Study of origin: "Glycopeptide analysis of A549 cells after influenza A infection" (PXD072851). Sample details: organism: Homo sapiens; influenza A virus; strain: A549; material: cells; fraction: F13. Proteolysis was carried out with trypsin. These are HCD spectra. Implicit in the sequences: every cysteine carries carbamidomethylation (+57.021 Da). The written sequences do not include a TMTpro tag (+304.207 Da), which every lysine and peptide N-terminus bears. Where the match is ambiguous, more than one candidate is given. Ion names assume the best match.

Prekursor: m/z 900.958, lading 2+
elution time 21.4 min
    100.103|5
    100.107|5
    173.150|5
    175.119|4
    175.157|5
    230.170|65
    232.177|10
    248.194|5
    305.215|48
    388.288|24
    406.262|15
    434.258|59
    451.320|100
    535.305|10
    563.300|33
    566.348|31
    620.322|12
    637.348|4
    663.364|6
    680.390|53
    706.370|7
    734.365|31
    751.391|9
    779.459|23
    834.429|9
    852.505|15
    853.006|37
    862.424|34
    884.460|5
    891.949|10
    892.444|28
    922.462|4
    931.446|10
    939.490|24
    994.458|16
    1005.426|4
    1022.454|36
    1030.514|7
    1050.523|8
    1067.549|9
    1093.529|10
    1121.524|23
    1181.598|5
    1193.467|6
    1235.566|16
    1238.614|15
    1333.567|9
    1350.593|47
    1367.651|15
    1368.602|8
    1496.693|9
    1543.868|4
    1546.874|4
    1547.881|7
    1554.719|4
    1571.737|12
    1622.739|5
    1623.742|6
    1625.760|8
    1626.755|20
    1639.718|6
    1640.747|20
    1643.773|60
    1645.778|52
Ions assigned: y1 +K = 451.320, y2 +D = 566.348, y3 +N = 680.390, y4 +V = 779.459, y5 +C = 939.490, y6 +Q = 1067.549, y7 +N = 1181.598, y8 +G = 1238.614, y9 +E = 1367.651, b1 +E = 434.258, b2 +E = 563.300, b3 +G = 620.322, b4 +N = 734.365, b5 +Q = 862.424, b6 +C = 1022.454, b7 +V = 1121.524, b8 +N = 1235.566, b9 +D = 1350.593, y3-NH3 = 663.364, y5-NH3 = 922.462, y6-NH3 = 1050.523, b6-NH3 = 1005.426, b9-NH3 = 1333.567, a1 = 406.262, a2 = 535.305, a4 = 706.370, a5 = 834.429, a6 = 994.458, a7 = 1093.529, prec-H2O^2 = 891.949, prec-NH3^2 = 892.444, tag ion = 305.215
Peptide call: EEGNQCVNDK
Match probability: 99%
Mods: only the fixed ones; Elemental formula: C61[13C]14H123N17[15N]4O27S; Monoisotopic mass: 1799.8969 Da; Share of listed intensity explained: 63%; Backbone bonds with an ion: 9 of 9; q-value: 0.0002; From protein: Sperm-associated antigen 1 (SPAG1, Q07617); Protein positions: 628-637